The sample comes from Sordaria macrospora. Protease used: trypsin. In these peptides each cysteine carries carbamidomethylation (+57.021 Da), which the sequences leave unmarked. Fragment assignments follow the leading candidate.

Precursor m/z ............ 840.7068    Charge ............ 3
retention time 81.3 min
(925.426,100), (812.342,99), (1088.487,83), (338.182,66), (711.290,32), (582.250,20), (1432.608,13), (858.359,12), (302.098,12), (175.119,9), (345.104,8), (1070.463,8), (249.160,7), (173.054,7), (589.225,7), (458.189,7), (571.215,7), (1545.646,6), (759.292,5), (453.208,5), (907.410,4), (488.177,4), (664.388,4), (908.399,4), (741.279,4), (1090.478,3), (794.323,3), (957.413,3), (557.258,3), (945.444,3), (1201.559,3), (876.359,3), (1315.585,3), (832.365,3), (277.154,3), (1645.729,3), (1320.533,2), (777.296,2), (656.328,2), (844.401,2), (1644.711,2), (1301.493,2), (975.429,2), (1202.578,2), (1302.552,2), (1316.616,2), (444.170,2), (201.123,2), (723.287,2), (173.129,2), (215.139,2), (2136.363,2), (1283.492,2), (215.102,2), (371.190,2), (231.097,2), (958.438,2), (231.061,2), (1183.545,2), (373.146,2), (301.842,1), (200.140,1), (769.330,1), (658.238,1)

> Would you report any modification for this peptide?
Negative.

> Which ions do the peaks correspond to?
175.119 y1; 338.182 y2; 453.208 y3; 582.250 y4; 711.290 y5; 812.342 y6; 925.426 y7; 1088.487 y8; 1201.559 y9; 1545.646 y12; 1644.711 y13; 173.054 b2; 302.098 b3; 488.177 b4; 589.225 b5; 777.296 b7; 876.359 b8; 975.429 b9; 1090.478 b10; 1432.608 b13; 794.323 y6-H2O; 907.410 y7-H2O; 908.399 y7-NH3; 1070.463 y8-H2O; 1183.545 y9-H2O; 571.215 b5-H2O; 658.238 b6-H2O; 759.292 b7-H2O; 858.359 b8-H2O; 957.413 b9-H2O; 173.129 internal TV-CO; 201.123 internal TV; 215.102 internal VD; 215.139 internal LT; 231.061 internal DD; 231.097 internal TE; 249.160 internal LY-CO; 277.154 internal LY; 345.104 internal DDN; 444.170 internal VDDN; 458.189 internal DDNL; 1645.729 y13 M+1

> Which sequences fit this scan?
DGEWTSTVVDDNLYLTEEDYR - 99%

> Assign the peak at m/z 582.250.
It is y4 at m/z 582.250: the last 4 residues (EDYR), charge 1+.

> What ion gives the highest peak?
The peak at m/z 925.426 is assigned to y7, which represents the last 7 residues (LTEEDYR), charge 1+.

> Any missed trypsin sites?
Missed sites: 0.

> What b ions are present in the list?
b2, b3, b4, b5, b7, b8, b9, b10 and b13.